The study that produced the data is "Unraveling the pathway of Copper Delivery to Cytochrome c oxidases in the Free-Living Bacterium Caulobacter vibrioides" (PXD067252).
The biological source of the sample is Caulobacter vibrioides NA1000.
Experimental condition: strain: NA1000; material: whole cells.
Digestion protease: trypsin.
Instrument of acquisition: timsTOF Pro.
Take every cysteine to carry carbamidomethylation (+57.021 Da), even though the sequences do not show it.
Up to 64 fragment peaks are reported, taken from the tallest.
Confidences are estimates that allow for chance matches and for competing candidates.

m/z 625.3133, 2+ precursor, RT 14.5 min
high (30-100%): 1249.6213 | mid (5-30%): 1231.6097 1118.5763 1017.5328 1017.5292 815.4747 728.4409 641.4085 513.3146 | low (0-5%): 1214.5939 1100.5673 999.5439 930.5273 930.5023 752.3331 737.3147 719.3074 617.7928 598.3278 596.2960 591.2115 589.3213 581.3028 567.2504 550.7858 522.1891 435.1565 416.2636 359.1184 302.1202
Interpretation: MTSDSSKPLAGR - 0.99
Mods: none
Theoretical neutral mass: 1248.6132 Da
Explained intensity: 82%
Bonds covered: 8 of 11
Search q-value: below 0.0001
Protein match: Short chain dehydrogenase (CCNA_01728, A0A0H3C836)
Organism: Caulobacter vibrioides
Neutral mass: 1248.612 Da
Annotated peaks:
mz,ion
302.12,b3-H2O
416.26,y4
435.16,b4
513.31,y5
522.19,b5
550.79,y11-H2O(2+)
591.21,b6-H2O
641.41,y6
719.31,b7-H2O
728.44,y7
737.31,b7
815.47,y8
930.50,y9
1017.53,y10
1100.57,y11-H2O
1118.58,y11
1249.62,prec